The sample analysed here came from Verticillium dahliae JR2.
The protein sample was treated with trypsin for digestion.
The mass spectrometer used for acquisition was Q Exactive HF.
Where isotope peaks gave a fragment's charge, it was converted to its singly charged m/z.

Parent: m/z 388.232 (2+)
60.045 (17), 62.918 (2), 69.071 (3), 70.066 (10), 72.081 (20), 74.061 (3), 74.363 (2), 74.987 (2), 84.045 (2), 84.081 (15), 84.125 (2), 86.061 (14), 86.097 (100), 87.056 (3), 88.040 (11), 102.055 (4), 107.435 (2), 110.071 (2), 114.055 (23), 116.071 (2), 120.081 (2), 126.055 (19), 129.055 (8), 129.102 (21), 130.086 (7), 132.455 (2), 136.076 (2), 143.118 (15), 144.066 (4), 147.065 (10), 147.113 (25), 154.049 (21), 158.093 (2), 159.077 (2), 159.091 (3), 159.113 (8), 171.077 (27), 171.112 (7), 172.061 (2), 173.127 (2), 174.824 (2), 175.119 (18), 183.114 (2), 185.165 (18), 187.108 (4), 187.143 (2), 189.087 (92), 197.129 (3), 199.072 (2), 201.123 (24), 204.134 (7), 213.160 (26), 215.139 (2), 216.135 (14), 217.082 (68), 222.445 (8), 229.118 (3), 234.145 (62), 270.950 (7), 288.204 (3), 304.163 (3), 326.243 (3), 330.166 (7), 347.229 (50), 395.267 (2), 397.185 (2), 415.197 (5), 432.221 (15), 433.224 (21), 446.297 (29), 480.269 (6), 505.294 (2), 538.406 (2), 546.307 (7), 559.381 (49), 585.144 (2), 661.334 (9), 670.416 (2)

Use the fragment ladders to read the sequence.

The neutral mass is 774.449 Da for the 2+ precursor at m/z 388.232.

y ladder (C-terminus first), start = water + proton (19.018):
y1 147.113: +128.095 = K
y2 234.145: +87.032 = S
y3 347.229: +113.084 = L/I
y4 446.297: +99.068 = V
y5 559.381: +113.084 = L/I
From the end of the y ladder to the whole peptide (MH+): 216.08 = tentatively D + T, or E + S, order unknown

b ions: N-terminus first, starting mass one proton (1.007):
b2 217.082: +216.075 = tentatively D + T, or E + S, order unknown
b3 330.166: +113.084 = L/I

The steps fix <gap 216.075>LVLSK, where a mass stands for residues that they leave open. I and L are not distinguished.

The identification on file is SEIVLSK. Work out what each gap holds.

216.075 = SE (calculated 216.075)
The whole peptide comes to 774.449 Da, against 774.449 measured.

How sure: high
Ion assignments: 60.045 -> a1, 72.081 -> V immonium, 84.045 -> E-H2O immonium, 84.081 -> K-NH3 immonium, 86.097 -> L/I immonium, 102.055 -> E immonium, 129.102 -> y1-H2O, 130.086 -> y1-NH3, 147.113 -> y1, 173.127 -> int LS-CO, 183.114 -> int LS-H2O, 185.165 -> int IV-CO, 189.087 -> a2, 199.072 -> b2-H2O, 201.123 -> int LS, 213.160 -> int IV, 215.139 -> y4-NH3(2+), 216.135 -> y2-H2O, 217.082 -> b2, 234.145 -> y2, 326.243 -> int IVL, 330.166 -> b3, 347.229 -> y3, 446.297 -> y4, 559.381 -> y5, 670.416 -> y6-H2O